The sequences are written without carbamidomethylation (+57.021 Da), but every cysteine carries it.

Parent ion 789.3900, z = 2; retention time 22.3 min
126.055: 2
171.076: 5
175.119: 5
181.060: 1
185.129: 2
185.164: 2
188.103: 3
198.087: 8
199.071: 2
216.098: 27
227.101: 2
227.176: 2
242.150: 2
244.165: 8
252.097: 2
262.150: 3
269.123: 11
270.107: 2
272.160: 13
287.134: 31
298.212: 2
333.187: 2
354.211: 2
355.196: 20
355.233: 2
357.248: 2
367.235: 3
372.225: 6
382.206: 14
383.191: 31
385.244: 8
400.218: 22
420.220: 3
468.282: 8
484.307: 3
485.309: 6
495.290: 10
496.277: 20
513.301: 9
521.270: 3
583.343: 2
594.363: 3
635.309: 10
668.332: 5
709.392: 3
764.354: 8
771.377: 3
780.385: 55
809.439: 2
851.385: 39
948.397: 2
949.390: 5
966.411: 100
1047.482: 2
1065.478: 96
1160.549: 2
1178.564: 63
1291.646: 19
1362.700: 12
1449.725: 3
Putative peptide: QSALLVDSENTSASR
P(correct): 99%
Alternative assignments: -
Modifications: none; Chemical formula: C63H108N20O27; Monoisotopic mass: 1576.7693 Da; Precursor error: -2.4 ppm; Matched intensity: 88%; Cleavages seen: 14 of 14; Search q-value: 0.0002; Stretches of unproven order: none
Ion assignments: y1 at 175.119 | y2 at 262.150 | y3 at 333.187 | y4 at 420.220 | y5 at 521.270 | y6 at 635.309 | y7 at 764.354 | y8 at 851.385 | y9 at 966.411 | y10 at 1065.478 | y11 at 1178.564 | y12 at 1291.646 | y14 at 1449.725 | b2 at 216.098 | b3 at 287.134 | b4 at 400.218 | b5 at 513.301 | y9-H2O at 948.397 | y9-NH3 at 949.390 | y11-H2O at 1160.549 | b2-H2O at 198.087 | b2-NH3 at 199.071 | b3-H2O at 269.123 | b3-NH3 at 270.107 | b4-H2O at 382.206 | b4-NH3 at 383.191 | b5-H2O at 495.290 | b5-NH3 at 496.277 | b6-H2O at 594.363 | b7-H2O at 709.392 | a2 at 188.103 | a4 at 372.225 | a5 at 485.309 | parent-H2O++ at 780.385 | internal AL at 185.129 | internal LL at 227.176 | internal SAL at 272.160 | internal ALL at 298.212 | internal SALL at 385.244

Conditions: Enzyme used for proteolysis: trypsin. The instrument was Q Exactive Plus.